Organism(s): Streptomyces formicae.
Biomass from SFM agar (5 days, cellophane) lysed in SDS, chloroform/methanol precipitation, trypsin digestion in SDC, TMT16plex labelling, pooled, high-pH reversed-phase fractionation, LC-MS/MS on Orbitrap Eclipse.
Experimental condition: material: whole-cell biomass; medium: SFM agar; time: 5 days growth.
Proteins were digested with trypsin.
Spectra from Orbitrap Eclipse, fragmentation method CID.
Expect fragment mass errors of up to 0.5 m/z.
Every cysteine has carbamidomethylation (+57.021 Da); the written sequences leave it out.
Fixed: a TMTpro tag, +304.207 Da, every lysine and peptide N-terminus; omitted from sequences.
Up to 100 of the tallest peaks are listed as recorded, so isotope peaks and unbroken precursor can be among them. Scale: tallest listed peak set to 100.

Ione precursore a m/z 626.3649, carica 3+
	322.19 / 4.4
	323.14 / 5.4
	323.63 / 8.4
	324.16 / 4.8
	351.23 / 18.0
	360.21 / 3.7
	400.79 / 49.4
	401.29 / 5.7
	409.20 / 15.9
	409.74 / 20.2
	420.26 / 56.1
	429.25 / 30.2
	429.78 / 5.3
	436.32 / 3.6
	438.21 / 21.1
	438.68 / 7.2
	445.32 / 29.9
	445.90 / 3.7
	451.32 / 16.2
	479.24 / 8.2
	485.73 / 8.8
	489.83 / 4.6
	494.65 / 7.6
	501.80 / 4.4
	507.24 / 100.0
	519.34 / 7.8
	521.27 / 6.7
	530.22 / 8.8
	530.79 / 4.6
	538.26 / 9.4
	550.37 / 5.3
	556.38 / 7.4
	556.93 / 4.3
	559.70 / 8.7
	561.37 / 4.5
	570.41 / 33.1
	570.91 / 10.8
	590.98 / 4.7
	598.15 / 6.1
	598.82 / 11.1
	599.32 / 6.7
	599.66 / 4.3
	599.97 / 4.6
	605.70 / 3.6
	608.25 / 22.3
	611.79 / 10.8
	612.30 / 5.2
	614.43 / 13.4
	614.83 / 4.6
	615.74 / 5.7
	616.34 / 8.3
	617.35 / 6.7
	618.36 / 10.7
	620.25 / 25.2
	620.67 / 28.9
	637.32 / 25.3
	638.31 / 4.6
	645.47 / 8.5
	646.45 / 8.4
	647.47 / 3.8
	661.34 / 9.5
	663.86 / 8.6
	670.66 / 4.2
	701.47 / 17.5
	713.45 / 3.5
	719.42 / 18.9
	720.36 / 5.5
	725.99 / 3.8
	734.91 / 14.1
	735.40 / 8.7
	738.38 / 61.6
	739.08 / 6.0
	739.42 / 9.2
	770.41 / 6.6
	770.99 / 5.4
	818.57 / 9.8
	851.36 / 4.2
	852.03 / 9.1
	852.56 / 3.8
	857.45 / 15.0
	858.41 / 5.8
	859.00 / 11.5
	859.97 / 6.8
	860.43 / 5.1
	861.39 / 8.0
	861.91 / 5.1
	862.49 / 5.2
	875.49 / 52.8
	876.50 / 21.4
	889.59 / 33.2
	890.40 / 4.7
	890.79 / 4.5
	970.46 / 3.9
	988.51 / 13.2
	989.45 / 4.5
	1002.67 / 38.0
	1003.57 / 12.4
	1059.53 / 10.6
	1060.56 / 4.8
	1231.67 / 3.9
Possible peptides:
1. TLVTVALHTVEAYR (99%)
Modified residues: only the fixed ones
Chemical formula: C79[13C]7H142N20[15N]2O24
Mass error: -0.8 ppm
Intensity explained: 43%
Backbone bonds with an ion: 12 of 13
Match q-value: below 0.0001
Protein match: Kinase protein (KY5_6289, A0A291QIF5)
Residues: 123-136
Species: Streptomyces formicae
Fragment assignments:
409.20 → y3
429.25 → y7-H2O 2+
438.21 → y7 2+
501.80 → b7 2+
519.34 → b2
530.22 → y9 2+
538.26 → y4
570.41 → b8 2+
618.36 → b3
620.25 → y5-NH3
637.32 → y5
638.31 → y5 iso1
701.47 → b4-H2O
719.42 → b4
734.91 → b11 2+
738.38 → y6
770.41 → b12 2+
818.57 → b5
852.03 → b13 2+
857.45 → y7-H2O
875.49 → y7
876.50 → y7 iso1
889.59 → b6
890.40 → b6 iso1
988.51 → y8
989.45 → y8 iso1
1002.67 → b7
1003.57 → b7 iso1
1059.53 → y9
1060.56 → y9 iso1